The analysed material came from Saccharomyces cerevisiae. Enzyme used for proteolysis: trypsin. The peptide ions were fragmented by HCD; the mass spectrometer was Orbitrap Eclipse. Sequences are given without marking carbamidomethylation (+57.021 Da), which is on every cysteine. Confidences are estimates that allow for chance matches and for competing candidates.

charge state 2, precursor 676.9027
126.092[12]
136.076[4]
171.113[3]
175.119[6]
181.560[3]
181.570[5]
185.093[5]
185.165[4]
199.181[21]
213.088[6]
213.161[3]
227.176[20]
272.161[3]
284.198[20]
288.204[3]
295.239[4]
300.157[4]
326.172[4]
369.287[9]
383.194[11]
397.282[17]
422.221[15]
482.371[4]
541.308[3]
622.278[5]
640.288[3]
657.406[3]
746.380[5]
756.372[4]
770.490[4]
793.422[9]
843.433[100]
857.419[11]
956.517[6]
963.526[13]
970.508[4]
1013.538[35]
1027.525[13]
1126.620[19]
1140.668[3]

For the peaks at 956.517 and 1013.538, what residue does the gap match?
That is a gap of 57.021, so it matches glycine (G) (residue mass 57.021).

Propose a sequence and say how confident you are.
LLIGLPSQNELR (0.99)

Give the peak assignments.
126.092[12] n/a
136.076[4] n/a
171.113[3] int IG
175.119[6] y1
181.560[3] n/a
181.570[5] n/a
185.093[5] int PS
185.165[4] n/a
199.181[21] a2
213.088[6] n/a
213.161[3] n/a
227.176[20] b2
272.161[3] n/a
284.198[20] int LIG
288.204[3] y2
295.239[4] n/a
300.157[4] n/a
326.172[4] n/a
369.287[9] a4
383.194[11] n/a
397.282[17] b4
422.221[15] y7^2
482.371[4] n/a
541.308[3] n/a
622.278[5] n/a
640.288[3] n/a
657.406[3] n/a
746.380[5] y6
756.372[4] n/a
770.490[4] n/a
793.422[9] n/a
843.433[100] y7
857.419[11] n/a
956.517[6] y8
963.526[13] n/a
970.508[4] n/a
1013.538[35] y9
1027.525[13] n/a
1126.620[19] y10
1140.668[3] n/a

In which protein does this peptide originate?
Inositol-3-phosphate synthase (INO1, P11986), residues 516 to 527.

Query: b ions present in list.
b2 and b4.

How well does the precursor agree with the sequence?
Calc. m/z 676.8985, error +6.3 ppm.

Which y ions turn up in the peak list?
y1, y2, y6, y7, y8, y9 and y10.